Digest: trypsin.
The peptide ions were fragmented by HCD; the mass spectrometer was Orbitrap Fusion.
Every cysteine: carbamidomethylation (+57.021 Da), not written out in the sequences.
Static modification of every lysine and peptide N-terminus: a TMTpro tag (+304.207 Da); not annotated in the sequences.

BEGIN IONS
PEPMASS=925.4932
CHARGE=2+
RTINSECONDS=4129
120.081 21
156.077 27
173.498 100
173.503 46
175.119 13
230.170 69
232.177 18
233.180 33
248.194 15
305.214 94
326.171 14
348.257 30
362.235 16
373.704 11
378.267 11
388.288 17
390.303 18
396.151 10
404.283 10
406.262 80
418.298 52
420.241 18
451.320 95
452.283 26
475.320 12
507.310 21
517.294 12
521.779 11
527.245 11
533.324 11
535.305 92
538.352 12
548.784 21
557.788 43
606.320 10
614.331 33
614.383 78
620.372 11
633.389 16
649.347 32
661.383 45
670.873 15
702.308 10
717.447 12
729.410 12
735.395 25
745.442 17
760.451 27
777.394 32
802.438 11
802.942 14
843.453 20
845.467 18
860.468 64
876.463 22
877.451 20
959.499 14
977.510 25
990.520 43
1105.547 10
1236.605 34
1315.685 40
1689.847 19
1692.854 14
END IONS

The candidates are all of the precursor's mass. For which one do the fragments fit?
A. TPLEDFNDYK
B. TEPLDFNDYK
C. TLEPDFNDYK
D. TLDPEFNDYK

The answer is B. Compare the matched b and y ions: 10 for A, 12 for B, 10 for C and 8 for D.

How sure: 0.99
Fragment ions: {"451.320": "y1+", "305.214": "tag ion", "535.305": "b2+", "406.262": "b1+", "614.383": "y2+", "860.468": "b5+", "990.520": "y5+", "1315.685": "y8+", "1236.605": "b8+", "649.347": "y8-H2O++", "120.081": "Imm-F", "507.310": "a2+", "843.453": "y4+", "745.442": "b4+", "326.171": "PLD internal", "729.410": "y3+", "517.294": "b2-H2O+", "717.447": "a4+", "378.267": "a1+", "702.308": "PLDFND internal", "1105.547": "y6+"}